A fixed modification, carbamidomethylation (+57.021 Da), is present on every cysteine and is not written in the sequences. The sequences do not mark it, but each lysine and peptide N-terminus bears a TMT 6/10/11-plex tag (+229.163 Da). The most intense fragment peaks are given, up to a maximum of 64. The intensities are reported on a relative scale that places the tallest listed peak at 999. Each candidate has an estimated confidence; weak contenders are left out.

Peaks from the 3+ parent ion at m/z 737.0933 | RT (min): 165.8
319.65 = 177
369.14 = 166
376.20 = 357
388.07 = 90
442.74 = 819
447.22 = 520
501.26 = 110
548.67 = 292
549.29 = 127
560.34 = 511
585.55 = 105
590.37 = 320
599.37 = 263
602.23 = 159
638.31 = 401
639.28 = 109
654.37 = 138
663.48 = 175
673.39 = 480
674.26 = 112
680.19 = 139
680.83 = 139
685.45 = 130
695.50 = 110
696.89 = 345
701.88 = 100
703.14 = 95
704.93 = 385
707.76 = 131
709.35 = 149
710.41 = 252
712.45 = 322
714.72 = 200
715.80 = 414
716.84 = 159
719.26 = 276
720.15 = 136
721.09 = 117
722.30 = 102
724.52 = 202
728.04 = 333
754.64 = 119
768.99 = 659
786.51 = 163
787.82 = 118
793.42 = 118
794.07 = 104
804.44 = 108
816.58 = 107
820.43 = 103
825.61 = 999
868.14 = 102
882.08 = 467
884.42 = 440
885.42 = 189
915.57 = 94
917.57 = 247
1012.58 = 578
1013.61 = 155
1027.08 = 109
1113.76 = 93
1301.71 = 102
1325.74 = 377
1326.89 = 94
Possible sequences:
  ASIHVM(ox)PDTPEILLAK 0.99
Calculated monoisotopic mass: 2208.2594 Da; Error: -0.6 ppm; From protein: Nebulin (Neb, A0A571BF58); Taxon: Mus musculus; Observed mass: 2208.258 Da
Identified fragments: b13^2 at 825.61 | b6^2 at 442.74 | b12^2 at 768.99 | y7 at 1012.58 | y2 at 447.22 | y3 at 560.34 | y4 at 673.39 | b14^2 at 882.08 | b6 at 884.42 | b4 at 638.31 | y10 at 1325.74 | y1 at 376.20 | b11^2 at 712.45 | b9-H2O^2 at 590.37 | b9^2 at 599.37 | b15^2 at 917.57 | b6 13C at 885.42 | b4^2 at 319.65 | y10^2 at 663.48 | b5^2 at 369.14 | y5 at 786.51 | y7 13C at 1013.61 | a5 at 709.35 | y10-H2O^2 at 654.37 | y4 13C at 674.26 | b3 at 501.26 | b4 13C at 639.28 | b13-H2O^2 at 816.58 | y10 13C at 1326.89 | y6 at 915.57 | y8 at 1113.76 | b2 at 388.07

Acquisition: The sample was sourced from Mus musculus. enzyme=trypsin. Instrument and fragmentation method: Orbitrap Fusion Lumos, CID. Fragment tolerance: 0.5 m/z.